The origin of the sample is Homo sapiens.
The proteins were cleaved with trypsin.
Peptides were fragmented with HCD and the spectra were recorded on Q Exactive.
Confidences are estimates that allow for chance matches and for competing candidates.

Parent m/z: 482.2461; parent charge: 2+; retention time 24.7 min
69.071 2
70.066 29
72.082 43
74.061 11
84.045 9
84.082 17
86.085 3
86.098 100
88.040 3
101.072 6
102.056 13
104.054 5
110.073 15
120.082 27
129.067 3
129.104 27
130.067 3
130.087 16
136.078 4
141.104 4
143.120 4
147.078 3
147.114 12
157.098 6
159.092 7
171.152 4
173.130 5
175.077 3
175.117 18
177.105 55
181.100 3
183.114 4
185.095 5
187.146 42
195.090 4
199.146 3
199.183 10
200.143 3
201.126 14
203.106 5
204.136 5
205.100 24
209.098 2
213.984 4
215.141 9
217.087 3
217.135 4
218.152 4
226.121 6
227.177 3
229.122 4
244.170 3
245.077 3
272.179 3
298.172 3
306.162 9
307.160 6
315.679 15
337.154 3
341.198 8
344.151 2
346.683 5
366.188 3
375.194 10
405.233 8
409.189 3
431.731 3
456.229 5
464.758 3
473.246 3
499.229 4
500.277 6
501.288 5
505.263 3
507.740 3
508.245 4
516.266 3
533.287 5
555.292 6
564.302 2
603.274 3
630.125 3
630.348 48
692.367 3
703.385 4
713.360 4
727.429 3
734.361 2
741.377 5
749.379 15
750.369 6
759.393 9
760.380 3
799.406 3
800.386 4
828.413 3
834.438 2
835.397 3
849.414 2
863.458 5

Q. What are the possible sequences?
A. GFEPQVMR [very high, 99%]

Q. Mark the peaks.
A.
a2	177.11
y5	630.35
imm(V)	72.08
imm(P)	70.07
imm(F)	120.08
b2	205.10
y1	175.12
y5²⁺	315.68
imm(E)	102.06
y2	306.16
imm(E-H2O)	84.05
y6	759.39
y3	405.23
imm(Q)	101.07
y5-NH3²⁺	307.16
y4	533.29
y6-H2O	741.38
imm(M)	104.05
y4-NH3	516.27
precursor-H2O²⁺	473.25

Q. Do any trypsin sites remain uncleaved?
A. Missed sites: 0.

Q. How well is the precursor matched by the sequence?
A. Calculation gives m/z 482.2395, hence an error of +13.7 ppm.

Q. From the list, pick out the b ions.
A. b2.